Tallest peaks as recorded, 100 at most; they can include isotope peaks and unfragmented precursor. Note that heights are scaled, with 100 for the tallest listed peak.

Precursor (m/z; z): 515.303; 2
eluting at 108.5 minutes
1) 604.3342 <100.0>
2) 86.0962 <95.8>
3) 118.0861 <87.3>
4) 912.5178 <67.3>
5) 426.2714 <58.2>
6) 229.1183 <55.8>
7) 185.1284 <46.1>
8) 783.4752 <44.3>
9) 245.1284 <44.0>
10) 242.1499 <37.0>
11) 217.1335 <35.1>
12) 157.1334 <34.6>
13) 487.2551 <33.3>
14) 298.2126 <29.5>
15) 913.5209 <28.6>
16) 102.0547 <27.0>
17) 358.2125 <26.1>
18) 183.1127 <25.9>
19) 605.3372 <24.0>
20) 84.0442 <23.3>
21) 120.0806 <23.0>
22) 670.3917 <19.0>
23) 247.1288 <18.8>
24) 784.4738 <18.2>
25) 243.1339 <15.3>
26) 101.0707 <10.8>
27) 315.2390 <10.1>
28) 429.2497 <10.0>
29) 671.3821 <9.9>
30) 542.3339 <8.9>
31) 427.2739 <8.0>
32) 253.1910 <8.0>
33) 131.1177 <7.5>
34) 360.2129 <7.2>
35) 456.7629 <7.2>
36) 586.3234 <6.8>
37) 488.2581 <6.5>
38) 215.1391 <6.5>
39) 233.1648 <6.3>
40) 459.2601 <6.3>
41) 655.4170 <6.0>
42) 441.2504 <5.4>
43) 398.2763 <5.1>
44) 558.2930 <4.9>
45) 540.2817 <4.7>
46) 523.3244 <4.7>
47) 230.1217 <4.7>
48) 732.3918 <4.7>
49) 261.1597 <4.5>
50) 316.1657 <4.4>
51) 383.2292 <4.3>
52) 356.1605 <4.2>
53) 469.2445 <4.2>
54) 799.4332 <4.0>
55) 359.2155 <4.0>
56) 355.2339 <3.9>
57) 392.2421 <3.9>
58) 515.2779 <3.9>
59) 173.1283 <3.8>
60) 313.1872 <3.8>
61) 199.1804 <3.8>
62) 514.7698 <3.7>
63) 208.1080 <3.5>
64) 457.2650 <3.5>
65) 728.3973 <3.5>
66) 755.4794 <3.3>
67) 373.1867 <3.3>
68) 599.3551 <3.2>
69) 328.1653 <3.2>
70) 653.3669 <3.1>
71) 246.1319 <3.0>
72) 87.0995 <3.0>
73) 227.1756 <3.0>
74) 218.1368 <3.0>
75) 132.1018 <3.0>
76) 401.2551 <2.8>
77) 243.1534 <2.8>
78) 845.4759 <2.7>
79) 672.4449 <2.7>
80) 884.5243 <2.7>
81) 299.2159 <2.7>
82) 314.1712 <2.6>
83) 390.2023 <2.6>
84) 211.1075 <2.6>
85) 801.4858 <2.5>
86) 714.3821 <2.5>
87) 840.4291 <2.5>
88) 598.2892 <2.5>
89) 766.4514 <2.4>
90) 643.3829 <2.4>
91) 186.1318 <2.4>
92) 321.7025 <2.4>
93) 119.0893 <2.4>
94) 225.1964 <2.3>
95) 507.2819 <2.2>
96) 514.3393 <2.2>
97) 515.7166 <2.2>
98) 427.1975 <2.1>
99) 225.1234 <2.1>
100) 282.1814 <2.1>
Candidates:
1) ALLQPFLEV (very strong)
Chemical formula: C50H80N10O13
Calculated mass: 1028.5906 Da
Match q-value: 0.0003
Protein match: L-xylulose reductase (DCXR, Q7Z4W1)
Species: Homo sapiens
Residues the ladder does not order: A1-L2
Assigned peaks: 84.0442 immonium E-H2O, 86.0962 immonium L/I, 87.0995 immonium L/I M+1, 101.0707 immonium Q, 102.0547 immonium E, 118.0861 y1, 119.0893 y1 M+1, 120.0806 immonium F, 157.1334 a2, 185.1284 b2, 186.1318 b2 M+1, 199.1804 int. LL-CO, 215.1391 int. LE-CO, 217.1335 int. PF-CO, 218.1368 int. PF-CO M+1, 225.1234 int. LE-H2O, 227.1756 int. LL, 229.1183 y2-H2O, 230.1217 y2-H2O M+1, 233.1648 int. FL-CO, 242.1499 int. LQ, 243.1339 int. LE, 243.1534 int. LQ M+1, 245.1284 int. PF, 246.1319 int. PF M+1, 247.1288 y2, 261.1597 int. FL, 298.2126 b3, 299.2159 b3 M+1, 355.2339 int. LLQ, 358.2125 int. PFL, 359.2155 int. PFL M+1, 360.2129 y3, 373.1867 int. QPF, 390.2023 int. FLE, 398.2763 a4, 426.2714 b4, 427.2739 b4 M+1, 487.2551 int. PFLE, 488.2581 int. PFLE M+1, 507.2819 y4, 523.3244 b5, 586.3234 y5-H2O, 604.3342 y5, 605.3372 y5 M+1, 653.3669 b6-NH3, 670.3917 b6, 714.3821 y6-H2O, 732.3918 y6, 755.4794 a7, 766.4514 b7-NH3, 783.4752 b7, 784.4738 b7 M+1, 845.4759 y7, 884.5243 a8, 912.5178 b8, 913.5209 b8 M+1

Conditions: organism=Homo sapiens. Recorded for this sample: run type: fraction series; strain: SK-N-MC expressing HLA-A*02:01; material: cells; health: Ewing sarcoma; treatment: interferon gamma; dose: 100 IU/mL; time: 24 h; extract: HLA class I peptides (bb7.2 immunoprecipitation); fraction: 9. These peptides were analyzed without prior protease digestion. Precursors were fragmented using HCD; instrument: Orbitrap Fusion.